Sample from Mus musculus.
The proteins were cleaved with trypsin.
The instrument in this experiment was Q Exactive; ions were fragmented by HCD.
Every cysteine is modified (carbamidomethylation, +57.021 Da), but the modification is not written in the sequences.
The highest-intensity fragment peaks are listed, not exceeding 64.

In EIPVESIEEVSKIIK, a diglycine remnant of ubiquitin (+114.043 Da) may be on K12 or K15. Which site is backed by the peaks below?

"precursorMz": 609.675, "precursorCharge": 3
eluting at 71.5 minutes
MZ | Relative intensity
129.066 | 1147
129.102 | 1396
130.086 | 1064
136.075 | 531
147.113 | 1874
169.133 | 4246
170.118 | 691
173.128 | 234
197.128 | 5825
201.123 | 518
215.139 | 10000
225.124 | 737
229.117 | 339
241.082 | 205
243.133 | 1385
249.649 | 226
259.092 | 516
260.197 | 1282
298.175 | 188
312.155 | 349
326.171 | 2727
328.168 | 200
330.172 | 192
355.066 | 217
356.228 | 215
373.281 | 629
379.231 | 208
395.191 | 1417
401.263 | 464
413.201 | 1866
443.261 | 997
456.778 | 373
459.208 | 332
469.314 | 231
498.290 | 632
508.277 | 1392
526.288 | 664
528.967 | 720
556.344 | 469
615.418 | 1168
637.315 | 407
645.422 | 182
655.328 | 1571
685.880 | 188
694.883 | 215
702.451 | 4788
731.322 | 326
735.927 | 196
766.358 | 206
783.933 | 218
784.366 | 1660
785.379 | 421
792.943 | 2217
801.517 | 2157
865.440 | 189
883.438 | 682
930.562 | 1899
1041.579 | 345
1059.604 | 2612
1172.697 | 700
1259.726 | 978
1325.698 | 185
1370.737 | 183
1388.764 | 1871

Evidence: y(1) at 147.113, y(2) at 260.197 and y(3) at 373.281. Fits K12. Does not fit K15. The modification is on K12: EIPVESIEEVSK[GG]IIK.

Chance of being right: 99%
Peak assignments:
129.102 y(1)-18
130.086 y(1)-17
147.113 y(1)
169.133 int PV-28
173.128 int SI-28
197.128 int PV
201.123 int SI
215.139 a(2)
225.124 b(2)-18
229.117 int VE
241.082 int EE-18
243.133 b(2)
259.092 int EE
260.197 y(2)
326.171 int PVE
356.228 int K[GG]I
373.281 y(3)
401.263 y(6)^2+
413.201 int PVES
443.261 int SK[GG]I
456.778 y(7)-18^2+
459.208 int ESIE
469.314 int K[GG]II
526.288 int PVESI
528.967 y(13)^3+
556.344 int SK[GG]II
615.418 y(4)
637.315 b(6)-18
655.328 b(6)
685.880 y(11)-18^2+
694.883 y(11)^2+
702.451 y(5)
783.933 y(13)-18^2+
792.943 y(13)^2+
801.517 y(6)
930.562 y(7)
1059.604 y(8)
1172.697 y(9)
1259.726 y(10)
1388.764 y(11)